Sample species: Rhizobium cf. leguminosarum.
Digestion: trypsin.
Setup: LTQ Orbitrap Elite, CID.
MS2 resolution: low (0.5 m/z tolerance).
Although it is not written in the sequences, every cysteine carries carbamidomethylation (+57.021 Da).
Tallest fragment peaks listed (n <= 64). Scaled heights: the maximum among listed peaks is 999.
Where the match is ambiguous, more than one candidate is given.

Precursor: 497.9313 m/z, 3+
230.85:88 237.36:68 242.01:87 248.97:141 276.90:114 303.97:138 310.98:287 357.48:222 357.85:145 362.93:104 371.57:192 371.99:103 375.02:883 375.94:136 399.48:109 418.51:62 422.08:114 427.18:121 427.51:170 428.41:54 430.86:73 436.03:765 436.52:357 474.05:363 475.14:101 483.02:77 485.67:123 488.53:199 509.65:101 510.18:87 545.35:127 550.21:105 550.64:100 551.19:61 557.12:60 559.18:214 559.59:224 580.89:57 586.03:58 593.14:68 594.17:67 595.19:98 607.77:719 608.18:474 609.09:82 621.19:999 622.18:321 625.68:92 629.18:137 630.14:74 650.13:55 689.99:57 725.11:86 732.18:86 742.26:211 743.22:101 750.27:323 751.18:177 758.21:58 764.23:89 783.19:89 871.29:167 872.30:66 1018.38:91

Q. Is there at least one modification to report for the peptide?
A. No reportable modification.

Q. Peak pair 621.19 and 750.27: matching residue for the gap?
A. A residue mass of 129.04, that of glutamate (E), matches the observed gap of 129.08.

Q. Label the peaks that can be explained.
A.
242.01,b(2)
303.97,y(2)
371.57,b(7) 2+
375.02,y(3)
375.94,y(3) iso1
427.18,b(8)-H2O 2+
436.03,b(8) 2+
474.05,y(4)
475.14,y(4) iso1
509.65,b(9) 2+
550.21,b(10)-H2O 2+
559.18,b(10) 2+
595.19,b(11) 2+
621.19,y(5)
622.18,y(5) iso1
625.68,y(11) 2+
629.18,b(6)
630.14,b(6) iso1
650.13,b(12)-H2O 2+
689.99,y(12) 2+
742.26,b(7)
743.22,b(7) iso1
750.27,y(6)
751.18,y(6) iso1
871.29,b(8)
872.30,b(8) iso1
1018.38,b(9)

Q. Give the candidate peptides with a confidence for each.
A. LKEGSNIEFVAER (prob. 0.99)

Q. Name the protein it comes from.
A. Copper-binding protein (A4A59_36420, A0A154IQV3, Rhizobium leguminosarum), residues 72 to 84; it is shared, with other genes numbering 9.